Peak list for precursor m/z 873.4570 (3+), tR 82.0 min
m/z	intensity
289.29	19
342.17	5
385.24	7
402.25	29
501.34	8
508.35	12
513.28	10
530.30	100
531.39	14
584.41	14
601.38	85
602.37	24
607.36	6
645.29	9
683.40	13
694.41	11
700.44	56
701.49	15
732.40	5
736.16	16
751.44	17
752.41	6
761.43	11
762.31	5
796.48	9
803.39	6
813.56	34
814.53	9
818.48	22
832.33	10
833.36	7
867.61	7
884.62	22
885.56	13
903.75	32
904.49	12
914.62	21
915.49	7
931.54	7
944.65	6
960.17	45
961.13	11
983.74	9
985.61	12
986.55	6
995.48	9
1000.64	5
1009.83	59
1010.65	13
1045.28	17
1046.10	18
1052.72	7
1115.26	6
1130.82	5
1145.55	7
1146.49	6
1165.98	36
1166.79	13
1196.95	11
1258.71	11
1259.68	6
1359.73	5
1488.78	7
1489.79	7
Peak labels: [(289.29, "y2"), (342.17, "b3"), (385.24, "y3-NH3"), (402.25, "y3"), (513.28, "y4-NH3"), (530.30, "y4"), (531.39, "y4+i"), (584.41, "y5-NH3"), (601.38, "y5"), (602.37, "y5+i"), (645.29, "b6"), (683.40, "y6-NH3"), (700.44, "y6"), (701.49, "y6+i"), (732.40, "b7"), (736.16, "b14-H2O(2+)"), (796.48, "y7-NH3"), (803.39, "b8"), (813.56, "y7"), (814.53, "y7+i"), (818.48, "b15(2+)"), (884.62, "y8"), (885.56, "y8+i"), (903.75, "b17(2+)"), (931.54, "b9"), (960.17, "b18(2+)"), (983.74, "y9"), (1000.64, "b19-H2O(2+)"), (1009.83, "b19(2+)"), (1045.28, "b20(2+)"), (1145.55, "b11"), (1146.49, "b11+i"), (1165.98, "b22(2+)"), (1196.95, "y22(2+)"), (1258.71, "b12"), (1359.73, "b13"), (1488.78, "b14"), (1489.79, "b14+i")]
Candidate: IIDN[Deamidated]GMSAQDVLTEFVAIVAQLNR
Posterior probability: 90%
Alternative assignments: none found
Mods: deamidation on N4 | Formula: C114H188N30O38S | Intensity explained: 76% | From protein: Putative methyltransferase (H641_01483, U1F2M3) | Residues: 59-82 | Species: Cutibacterium granulosum | Order not fixed by the main ion series: N4-M6, D10-V11, N23-R24

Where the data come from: Species sampled: Cutibacterium granulosum DSM 20700. Proteolytic enzyme: trypsin. Instrument = Orbitrap Fusion Lumos; fragmentation = CID. Fragment masses are of low resolution, good to about 0.5 m/z.